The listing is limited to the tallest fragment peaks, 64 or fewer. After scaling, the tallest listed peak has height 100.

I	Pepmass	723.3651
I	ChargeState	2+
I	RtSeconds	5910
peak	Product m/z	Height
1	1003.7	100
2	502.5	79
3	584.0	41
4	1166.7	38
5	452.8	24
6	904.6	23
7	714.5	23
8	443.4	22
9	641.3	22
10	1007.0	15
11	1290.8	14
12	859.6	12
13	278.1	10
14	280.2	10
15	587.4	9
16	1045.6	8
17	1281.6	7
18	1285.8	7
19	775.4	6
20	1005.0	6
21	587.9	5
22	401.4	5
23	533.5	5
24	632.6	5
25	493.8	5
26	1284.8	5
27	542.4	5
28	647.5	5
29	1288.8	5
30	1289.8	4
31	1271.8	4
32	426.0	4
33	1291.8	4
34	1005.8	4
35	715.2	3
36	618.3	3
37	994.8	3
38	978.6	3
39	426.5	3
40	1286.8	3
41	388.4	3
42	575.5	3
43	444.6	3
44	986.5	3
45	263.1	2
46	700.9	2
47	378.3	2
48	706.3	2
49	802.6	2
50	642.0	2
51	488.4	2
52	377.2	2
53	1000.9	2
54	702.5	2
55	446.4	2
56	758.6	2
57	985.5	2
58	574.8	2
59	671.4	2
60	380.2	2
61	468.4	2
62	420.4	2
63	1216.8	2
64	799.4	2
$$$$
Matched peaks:
ion	m/z
y2	280.2
b1	420.4
y3	443.4
y3+i	444.6
b2	533.5
y4	542.4
b3	647.5
parent-H2O(2+)	714.5
b4	775.4
b5	904.6
b6-NH3	986.5
b6	1003.7
b7	1166.7
Peptide call: (+304.21)-DINQEVYNF (confident)
Modified residues: a TMTpro tag on the N-terminus; Chemical formula: C59[13C]7H97N13[15N]2O21; Monoisotopic mass: 1444.7159 Da; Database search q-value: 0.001; Source protein: Aconitate hydratase, mitochondrial (Aco2, Q99KI0); Protein's organism: Mus musculus; Measured neutral mass: 1444.716 Da

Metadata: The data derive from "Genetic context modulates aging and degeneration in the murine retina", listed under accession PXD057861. Source organism: Mus musculus. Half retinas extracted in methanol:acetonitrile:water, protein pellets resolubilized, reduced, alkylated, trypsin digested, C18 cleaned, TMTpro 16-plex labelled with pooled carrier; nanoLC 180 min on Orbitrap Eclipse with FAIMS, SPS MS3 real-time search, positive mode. Conditions of this sample: material: retina; mixed conditions: nine mouse strains at 4, 12 and 18 months, both sexes, plus pooled carrier channel. Enzymatic digestion was performed using trypsin. These are CID spectra acquired on Orbitrap Eclipse. The fragment scans are low resolution (about ±0.5 m/z).